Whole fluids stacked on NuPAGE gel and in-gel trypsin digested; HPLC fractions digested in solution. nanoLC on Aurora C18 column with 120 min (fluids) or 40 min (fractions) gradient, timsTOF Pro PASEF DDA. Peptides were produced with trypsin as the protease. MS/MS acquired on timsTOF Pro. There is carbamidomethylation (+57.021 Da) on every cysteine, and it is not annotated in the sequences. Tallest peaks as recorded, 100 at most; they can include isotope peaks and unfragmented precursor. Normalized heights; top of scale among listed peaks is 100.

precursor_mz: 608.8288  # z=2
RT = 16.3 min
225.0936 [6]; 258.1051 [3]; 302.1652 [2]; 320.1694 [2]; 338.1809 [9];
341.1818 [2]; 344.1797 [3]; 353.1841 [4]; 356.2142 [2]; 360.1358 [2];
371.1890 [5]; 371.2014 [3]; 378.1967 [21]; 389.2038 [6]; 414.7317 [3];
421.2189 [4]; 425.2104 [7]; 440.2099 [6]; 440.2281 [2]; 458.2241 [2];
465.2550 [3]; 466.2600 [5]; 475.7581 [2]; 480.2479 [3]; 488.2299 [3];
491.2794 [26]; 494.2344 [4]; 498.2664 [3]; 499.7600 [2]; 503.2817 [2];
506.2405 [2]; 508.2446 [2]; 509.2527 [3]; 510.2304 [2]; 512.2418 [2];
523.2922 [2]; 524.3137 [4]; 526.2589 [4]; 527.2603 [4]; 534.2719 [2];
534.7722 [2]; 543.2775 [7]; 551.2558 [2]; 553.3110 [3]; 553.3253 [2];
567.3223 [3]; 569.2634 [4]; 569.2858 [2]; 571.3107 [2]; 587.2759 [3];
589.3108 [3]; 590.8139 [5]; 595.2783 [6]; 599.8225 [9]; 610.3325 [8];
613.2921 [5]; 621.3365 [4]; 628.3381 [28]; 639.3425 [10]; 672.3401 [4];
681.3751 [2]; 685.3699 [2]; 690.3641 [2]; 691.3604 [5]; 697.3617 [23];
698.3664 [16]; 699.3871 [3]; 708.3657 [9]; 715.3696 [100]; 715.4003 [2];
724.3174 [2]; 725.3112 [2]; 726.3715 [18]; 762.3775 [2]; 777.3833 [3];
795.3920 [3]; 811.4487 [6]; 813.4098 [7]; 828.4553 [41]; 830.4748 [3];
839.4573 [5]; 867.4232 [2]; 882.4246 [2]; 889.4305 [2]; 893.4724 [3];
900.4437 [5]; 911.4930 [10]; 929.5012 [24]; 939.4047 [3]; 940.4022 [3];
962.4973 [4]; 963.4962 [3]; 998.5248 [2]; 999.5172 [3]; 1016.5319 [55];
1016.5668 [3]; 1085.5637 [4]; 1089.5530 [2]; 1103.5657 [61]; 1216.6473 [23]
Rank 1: LSSTISHLSSGK (0.99)
Modified residues: none
Chemical formula: C51H89N15O19
Error: -2.4 ppm
Explained intensity: 70%
Bonds covered: 8 of 11
Source protein: Flocculation protein FLO11-like (LOC113109723, A0A6P6Q6Z3)
Precursor neutral mass: 1215.643 Da
Assignments: y4 378.1967, y5 491.2794, y6 628.3381, y7 715.3696, y8 828.4553, y8 2+ 414.7317, y9 929.5012, y9 2+ 465.2550, y10 1016.5319, y11 1103.5657, b4 389.2038, b6 589.3108, b7 726.3715, b8 839.4573, y7-H2O 697.3617, y9-H2O 911.4930, y10-H2O 998.5248, y10-H2O 2+ 499.7600, y11-H2O 1085.5637, y11-H2O 2+ 543.2775, b4-H2O 371.1890, b6-H2O 571.3107, b7-H2O 708.3657, p-H2O 2+ 599.8225, p 1216.6473, ISH-H2O internal 320.1694, ISH internal 338.1809, SHLS internal 425.2104, y7-H2O isotope 698.3664